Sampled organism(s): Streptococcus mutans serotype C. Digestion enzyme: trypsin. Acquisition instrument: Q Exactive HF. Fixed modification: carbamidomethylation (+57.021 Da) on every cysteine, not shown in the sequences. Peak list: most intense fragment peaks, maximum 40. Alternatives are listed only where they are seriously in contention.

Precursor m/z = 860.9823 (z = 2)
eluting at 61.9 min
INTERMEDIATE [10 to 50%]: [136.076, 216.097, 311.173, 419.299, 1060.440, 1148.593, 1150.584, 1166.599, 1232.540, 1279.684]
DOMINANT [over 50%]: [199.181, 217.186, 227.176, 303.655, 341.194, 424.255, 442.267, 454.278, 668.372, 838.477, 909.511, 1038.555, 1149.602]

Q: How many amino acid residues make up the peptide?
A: 16 residues long.

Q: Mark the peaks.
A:
199.18	a2
216.10	internal NT
227.18	b2
341.19	y3
424.26	b4-H2O
442.27	b4
454.28	y4
838.48	y8
909.51	y9
1038.56	y10
1148.59	y11-H2O
1149.60	y11-NH3
1166.60	y11
1279.68	y12

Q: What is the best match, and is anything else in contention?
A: LINTIQEAGVEVIHGK (prob. 0.99)

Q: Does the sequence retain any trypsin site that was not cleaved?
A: No site was missed.

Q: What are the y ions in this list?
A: y3, y4, y8, y9, y10, y11 and y12.

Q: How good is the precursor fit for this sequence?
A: The error is -1.1 ppm, given a calculated m/z of 860.9832.